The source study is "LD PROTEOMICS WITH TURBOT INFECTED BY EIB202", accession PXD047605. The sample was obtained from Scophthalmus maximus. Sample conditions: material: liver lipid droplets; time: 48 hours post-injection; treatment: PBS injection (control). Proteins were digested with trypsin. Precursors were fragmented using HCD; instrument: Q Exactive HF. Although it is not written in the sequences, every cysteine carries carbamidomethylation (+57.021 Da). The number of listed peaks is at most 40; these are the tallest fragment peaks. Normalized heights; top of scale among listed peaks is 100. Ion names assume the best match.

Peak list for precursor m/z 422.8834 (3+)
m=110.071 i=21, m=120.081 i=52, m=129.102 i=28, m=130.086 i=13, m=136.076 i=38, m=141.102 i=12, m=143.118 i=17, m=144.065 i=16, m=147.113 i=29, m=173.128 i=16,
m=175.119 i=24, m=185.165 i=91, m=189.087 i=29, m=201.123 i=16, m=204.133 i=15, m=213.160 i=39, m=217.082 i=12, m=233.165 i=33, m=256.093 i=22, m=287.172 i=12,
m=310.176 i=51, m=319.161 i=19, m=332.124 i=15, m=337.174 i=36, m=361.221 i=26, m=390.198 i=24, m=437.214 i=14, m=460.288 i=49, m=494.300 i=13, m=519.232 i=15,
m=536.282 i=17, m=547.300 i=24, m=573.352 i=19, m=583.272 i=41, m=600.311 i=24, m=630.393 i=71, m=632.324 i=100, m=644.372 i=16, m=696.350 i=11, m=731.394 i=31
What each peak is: -
First choice: none found
Observed mass: 1265.628 Da